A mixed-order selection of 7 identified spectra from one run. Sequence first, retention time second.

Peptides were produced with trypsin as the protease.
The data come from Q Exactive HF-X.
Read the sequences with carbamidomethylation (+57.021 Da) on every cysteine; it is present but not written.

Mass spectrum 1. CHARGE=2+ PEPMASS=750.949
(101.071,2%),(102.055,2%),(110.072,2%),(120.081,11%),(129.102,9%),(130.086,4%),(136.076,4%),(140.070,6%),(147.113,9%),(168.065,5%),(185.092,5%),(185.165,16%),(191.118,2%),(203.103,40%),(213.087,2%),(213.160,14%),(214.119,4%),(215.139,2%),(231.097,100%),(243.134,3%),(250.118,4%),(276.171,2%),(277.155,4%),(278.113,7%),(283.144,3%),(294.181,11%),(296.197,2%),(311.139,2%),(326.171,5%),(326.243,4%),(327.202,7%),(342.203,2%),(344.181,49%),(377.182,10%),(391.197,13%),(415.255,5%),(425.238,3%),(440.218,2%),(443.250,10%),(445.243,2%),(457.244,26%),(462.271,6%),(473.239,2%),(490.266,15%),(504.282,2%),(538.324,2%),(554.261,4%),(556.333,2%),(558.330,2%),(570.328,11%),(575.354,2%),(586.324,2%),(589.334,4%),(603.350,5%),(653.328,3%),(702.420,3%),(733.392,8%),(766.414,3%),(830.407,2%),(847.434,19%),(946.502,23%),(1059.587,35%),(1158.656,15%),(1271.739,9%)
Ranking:
* TKVILVNYIYFK [90%]
* TKIVLVNYIYFK [5%]
The peaks leave doubt about the order of one residue pair.
Identified fragments under the best match:
| m/z | ion |
|---|---|
| 1059.587 | y8 |
| 457.244 | y3 |
| 946.502 | y7 |
| 847.434 | y6 |
| 490.266 | internal-LVNY |
| 391.197 | internal-NYI |
| 120.081 | Imm-F |
| 294.181 | y2 |
| 570.328 | y4 |
| 377.182 | internal-VNY |
| 129.102 | y1-H2O |
| 147.113 | y1 |
| 1271.739 | y10 |
| 733.392 | y5 |
| 327.202 | internal-LVN |
| 136.076 | Imm-Y |
| 277.155 | y2-NH3 |
| 130.086 | y1-NH3 |
| 554.261 | internal-NYIY |
| 326.243 | internal-VIL |
| 276.171 | y2-H2O |
| 440.218 | y3-NH3 |
| 830.407 | y6-NH3 |
Eluted at 65.7 min

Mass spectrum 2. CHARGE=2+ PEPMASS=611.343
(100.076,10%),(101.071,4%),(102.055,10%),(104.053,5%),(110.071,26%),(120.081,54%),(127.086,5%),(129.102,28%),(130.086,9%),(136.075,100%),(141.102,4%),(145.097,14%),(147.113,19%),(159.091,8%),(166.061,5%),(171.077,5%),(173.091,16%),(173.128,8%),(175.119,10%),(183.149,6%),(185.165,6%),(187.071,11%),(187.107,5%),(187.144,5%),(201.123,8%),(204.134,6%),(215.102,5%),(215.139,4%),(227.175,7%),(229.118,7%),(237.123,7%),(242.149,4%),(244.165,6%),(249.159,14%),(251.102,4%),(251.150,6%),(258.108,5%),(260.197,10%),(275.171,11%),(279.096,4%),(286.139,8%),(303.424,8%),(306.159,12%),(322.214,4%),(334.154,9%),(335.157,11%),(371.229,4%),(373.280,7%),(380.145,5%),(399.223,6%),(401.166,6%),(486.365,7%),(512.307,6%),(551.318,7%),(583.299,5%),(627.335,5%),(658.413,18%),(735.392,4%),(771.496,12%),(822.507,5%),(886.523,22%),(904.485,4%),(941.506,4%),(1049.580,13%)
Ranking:
* ATYDLGDILLK [99%]
Identified fragments:
| m/z | ion |
|---|---|
| 136.075 | Imm-Y |
| 129.102 | y1-H2O |
| 886.523 | y8 |
| 147.113 | y1 |
| 658.413 | y6 |
| 173.091 | b2 |
| 145.097 | a2 |
| 1049.580 | y9 |
| 771.496 | y7 |
| 260.197 | y2 |
| 130.086 | y1-NH3 |
| 286.139 | internal-DLG |
| 486.365 | y4 |
| 373.280 | y3 |
| 399.223 | internal-LGDI |
| 401.166 | internal-DLGD |
| 380.145 | internal-TYD |
Eluted at 59.4 min

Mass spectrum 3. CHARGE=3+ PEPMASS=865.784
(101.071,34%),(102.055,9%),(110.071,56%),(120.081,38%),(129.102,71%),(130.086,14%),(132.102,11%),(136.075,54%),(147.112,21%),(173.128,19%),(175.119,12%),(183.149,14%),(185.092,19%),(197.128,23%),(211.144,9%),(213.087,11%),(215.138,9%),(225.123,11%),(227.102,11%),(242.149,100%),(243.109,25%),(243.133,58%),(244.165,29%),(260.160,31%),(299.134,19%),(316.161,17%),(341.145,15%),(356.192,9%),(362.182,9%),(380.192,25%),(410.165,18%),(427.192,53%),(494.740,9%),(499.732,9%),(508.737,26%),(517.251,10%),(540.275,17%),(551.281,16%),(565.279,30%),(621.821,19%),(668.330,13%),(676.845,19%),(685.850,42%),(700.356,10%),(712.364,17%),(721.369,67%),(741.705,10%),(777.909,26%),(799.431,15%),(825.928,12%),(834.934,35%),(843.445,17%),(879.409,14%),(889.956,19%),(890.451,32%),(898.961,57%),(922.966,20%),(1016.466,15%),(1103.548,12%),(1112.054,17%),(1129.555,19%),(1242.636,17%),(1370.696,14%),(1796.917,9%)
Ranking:
* EIHHSFQHLLQALNQPSNQLQL [99%]
Identified fragments:
| m/z | ion |
|---|---|
| 242.149 | y2-H2O |
| 721.369 | b12(2+) |
| 243.133 | b2 |
| 898.961 | b15(2+) |
| 110.071 | Imm-H |
| 427.192 | internal-NQPS |
| 685.850 | b11(2+) |
| 120.081 | Imm-F |
| 834.934 | b14(2+) |
| 101.071 | Imm-Q |
| 890.451 | b15-NH3(2+) |
| 260.160 | y2 |
| 565.279 | b9(2+) |
| 508.737 | b8(2+) |
| 777.909 | b13(2+) |
| 380.192 | b3 |
| 243.109 | internal-NQ |
| 1129.555 | b9 |
| 299.134 | internal-PSN |
| 185.092 | internal-PS |
| 621.821 | b10(2+) |
| 889.956 | b15-H2O(2+) |
| 676.845 | b11-H2O(2+) |
| 540.275 | internal-PSNQL |
| 1242.636 | b10 |
| 712.364 | b12-H2O(2+) |
| 1112.054 | b19(2+) |
| 799.431 | y7 |
| 1016.466 | b8 |
| 879.409 | b7 |
| 1370.696 | b11 |
| 668.330 | internal-PSNQLQ |
| 825.928 | b14-H2O(2+) |
| 1103.548 | b19-NH3(2+) |
| 225.123 | b2-H2O |
| 132.102 | y1 |
| 517.251 | b4 |
| 362.182 | b3-H2O |
| 499.732 | b8-H2O(2+) |
| 102.055 | a1 |
| 215.138 | a2 |
| 1796.917 | b15 |
| 356.192 | internal-LNQ |
Eluted at 56.2 min

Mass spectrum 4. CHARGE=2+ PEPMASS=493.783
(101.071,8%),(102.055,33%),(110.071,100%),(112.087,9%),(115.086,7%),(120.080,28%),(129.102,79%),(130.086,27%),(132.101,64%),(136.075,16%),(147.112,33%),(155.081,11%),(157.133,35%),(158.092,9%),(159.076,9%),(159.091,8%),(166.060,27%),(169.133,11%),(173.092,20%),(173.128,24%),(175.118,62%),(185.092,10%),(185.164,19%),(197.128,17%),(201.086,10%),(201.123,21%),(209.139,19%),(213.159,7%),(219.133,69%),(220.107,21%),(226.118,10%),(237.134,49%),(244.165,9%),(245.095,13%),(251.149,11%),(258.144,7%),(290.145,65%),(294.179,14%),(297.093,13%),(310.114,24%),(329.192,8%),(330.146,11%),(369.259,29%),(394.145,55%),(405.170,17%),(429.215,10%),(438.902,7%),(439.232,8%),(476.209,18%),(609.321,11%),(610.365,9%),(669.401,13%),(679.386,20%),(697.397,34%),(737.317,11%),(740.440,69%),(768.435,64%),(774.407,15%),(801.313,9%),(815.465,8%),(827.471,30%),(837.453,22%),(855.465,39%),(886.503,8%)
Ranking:
* VLRPGSSASL [99%]
Identified fragments:
| m/z | ion |
|---|---|
| 219.133 | y2 |
| 740.440 | a8 |
| 768.435 | b8 |
| 132.101 | y1 |
| 855.465 | b9 |
| 697.397 | b7 |
| 827.471 | a9 |
| 369.259 | b3 |
| 837.453 | b9-H2O |
| 201.123 | y2-H2O |
| 679.386 | b7-H2O |
| 185.164 | a2 |
| 774.407 | y8 |
| 669.401 | a7 |
| 112.087 | Imm-R-NH3 |
| 610.365 | b6 |
| 213.159 | b2 |
Eluted at 25.6 min

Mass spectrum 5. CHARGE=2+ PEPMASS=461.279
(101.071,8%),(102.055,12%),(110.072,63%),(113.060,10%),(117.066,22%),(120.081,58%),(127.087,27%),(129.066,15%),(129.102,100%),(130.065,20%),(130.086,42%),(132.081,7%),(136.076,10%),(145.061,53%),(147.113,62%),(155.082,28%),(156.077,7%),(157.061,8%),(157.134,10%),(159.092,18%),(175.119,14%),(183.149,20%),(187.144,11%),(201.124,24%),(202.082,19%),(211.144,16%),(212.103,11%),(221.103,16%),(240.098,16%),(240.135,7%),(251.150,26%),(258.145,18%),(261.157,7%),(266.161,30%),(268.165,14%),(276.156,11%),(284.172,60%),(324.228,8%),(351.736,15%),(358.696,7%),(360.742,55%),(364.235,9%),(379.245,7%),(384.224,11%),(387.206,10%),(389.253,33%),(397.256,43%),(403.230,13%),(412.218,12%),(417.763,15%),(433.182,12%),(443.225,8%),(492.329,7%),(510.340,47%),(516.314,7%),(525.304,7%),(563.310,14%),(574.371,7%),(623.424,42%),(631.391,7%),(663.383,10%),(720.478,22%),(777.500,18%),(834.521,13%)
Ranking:
* SGGPLIIHK [99%]
Identified fragments:
| m/z | ion |
|---|---|
| 129.102 | y1-H2O |
| 110.072 | Imm-H |
| 147.113 | y1 |
| 284.172 | y2 |
| 360.742 | y6(2+) |
| 145.061 | b2 |
| 510.340 | y4 |
| 397.256 | y3 |
| 130.086 | y1-NH3 |
| 623.424 | y5 |
| 389.253 | y7(2+) |
| 266.161 | y2-H2O |
| 155.082 | internal-GP |
| 127.087 | internal-GP-CO |
| 251.150 | internal-IH |
| 117.066 | a2 |
| 720.478 | y6 |
| 183.149 | internal-PL-CO |
| 202.082 | b3 |
| 777.500 | y7 |
| 211.144 | internal-PL |
| 417.763 | y8(2+) |
| 268.165 | internal-GPL |
| 834.521 | y8 |
| 412.218 | b5 |
| 212.103 | internal-GGP |
| 384.224 | a5 |
| 364.235 | internal-IIH |
| 324.228 | internal-PLI |
| 492.329 | y4-H2O |
| 379.245 | y3-H2O |
| 525.304 | b6 |
| 574.371 | internal-PLIIH |
Eluted at 21.6 min

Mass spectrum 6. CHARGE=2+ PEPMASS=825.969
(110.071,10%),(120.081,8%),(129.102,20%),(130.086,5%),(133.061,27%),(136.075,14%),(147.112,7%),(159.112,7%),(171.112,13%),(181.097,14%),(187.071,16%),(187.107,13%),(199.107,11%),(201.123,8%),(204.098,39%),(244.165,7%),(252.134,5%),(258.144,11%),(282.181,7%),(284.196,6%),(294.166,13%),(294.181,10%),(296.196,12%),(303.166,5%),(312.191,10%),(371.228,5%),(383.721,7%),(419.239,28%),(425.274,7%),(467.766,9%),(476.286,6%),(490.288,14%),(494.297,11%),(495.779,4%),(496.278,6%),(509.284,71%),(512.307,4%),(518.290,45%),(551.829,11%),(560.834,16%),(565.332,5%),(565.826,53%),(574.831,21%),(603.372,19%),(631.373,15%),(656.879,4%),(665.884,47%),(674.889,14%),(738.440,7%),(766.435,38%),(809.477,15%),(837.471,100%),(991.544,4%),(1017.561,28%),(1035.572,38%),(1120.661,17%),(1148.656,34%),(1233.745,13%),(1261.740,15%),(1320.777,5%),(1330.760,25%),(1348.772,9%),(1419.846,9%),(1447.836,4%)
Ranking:
* RHPVLYAPTILSVAN [99%]
Identified fragments:
| m/z | ion |
|---|---|
| 837.471 | b7 |
| 509.284 | b9-H2O(2+) |
| 565.826 | b10-H2O(2+) |
| 665.884 | b12-H2O(2+) |
| 518.290 | b9(2+) |
| 204.098 | y2 |
| 1035.572 | b9 |
| 766.435 | b6 |
| 1148.656 | b10 |
| 1017.561 | b9-H2O |
| 419.239 | b7(2+) |
| 133.061 | y1 |
| 1330.760 | b12-H2O |
| 574.831 | b10(2+) |
| 603.372 | b5 |
| 1120.661 | a10 |
| 187.071 | y2-NH3 |
| 809.477 | a7 |
| 1261.740 | b11 |
| 631.373 | b11(2+) |
| 181.097 | internal-PT-H2O |
| 674.889 | b12(2+) |
| 136.075 | Imm-Y |
| 490.288 | b4 |
| 294.166 | b2 |
| 187.107 | internal-SV |
| 171.112 | internal-VA |
| 1233.745 | a11 |
| 258.144 | internal-SVA |
| 199.107 | internal-PT |
| 110.071 | Imm-H |
| 294.181 | internal-PTI-H2O |
| 312.191 | internal-PTI |
| 1419.846 | a13 |
| 467.766 | b8(2+) |
| 1348.772 | b12 |
| 201.123 | internal-LS |
| 159.112 | internal-SV-CO |
| 425.274 | internal-PTIL |
| 738.440 | a6 |
| 303.166 | y3 |
| 371.228 | internal-LSVA |
| 1320.777 | a12 |
| 1447.836 | b13 |
| 512.307 | internal-PTILS |
Eluted at 46.4 min

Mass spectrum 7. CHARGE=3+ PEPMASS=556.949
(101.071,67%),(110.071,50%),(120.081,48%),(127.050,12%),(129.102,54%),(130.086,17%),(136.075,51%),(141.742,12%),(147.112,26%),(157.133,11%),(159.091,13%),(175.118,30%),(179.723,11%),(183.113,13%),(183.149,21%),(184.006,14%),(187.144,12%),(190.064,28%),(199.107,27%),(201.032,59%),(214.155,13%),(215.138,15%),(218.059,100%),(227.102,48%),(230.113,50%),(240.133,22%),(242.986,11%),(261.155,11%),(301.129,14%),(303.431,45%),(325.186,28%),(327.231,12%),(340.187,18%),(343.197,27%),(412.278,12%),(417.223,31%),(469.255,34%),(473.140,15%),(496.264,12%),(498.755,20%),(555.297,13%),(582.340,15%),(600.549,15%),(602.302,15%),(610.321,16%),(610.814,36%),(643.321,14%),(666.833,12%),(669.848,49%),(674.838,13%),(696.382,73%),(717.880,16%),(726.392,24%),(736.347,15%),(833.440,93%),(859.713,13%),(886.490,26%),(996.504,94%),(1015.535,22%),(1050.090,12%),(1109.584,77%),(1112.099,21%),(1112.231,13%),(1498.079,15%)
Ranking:
* GCLTQLYHNIFFR [99%]
Identified fragments:
| m/z | ion |
|---|---|
| 218.059 | b2 |
| 996.504 | y7 |
| 833.440 | y6 |
| 1109.584 | y8 |
| 696.382 | y5 |
| 101.071 | Imm-Q |
| 136.075 | Imm-Y |
| 230.113 | internal-TQ |
| 110.071 | Imm-H |
| 669.848 | y10(2+) |
| 120.081 | Imm-F |
| 610.814 | y9-NH3(2+) |
| 469.255 | y3 |
| 417.223 | y6(2+) |
| 175.118 | y1 |
| 190.064 | a2 |
| 325.186 | internal-LTQ-H2O |
| 343.197 | internal-LTQ |
| 726.392 | y11(2+) |
| 498.755 | y7(2+) |
| 717.880 | y11-NH3(2+) |
| 582.340 | y4 |
| 215.138 | internal-LT |
| 301.129 | internal-YH |
| 555.297 | y8(2+) |
| 187.144 | internal-LT-CO |
Eluted at 57.1 min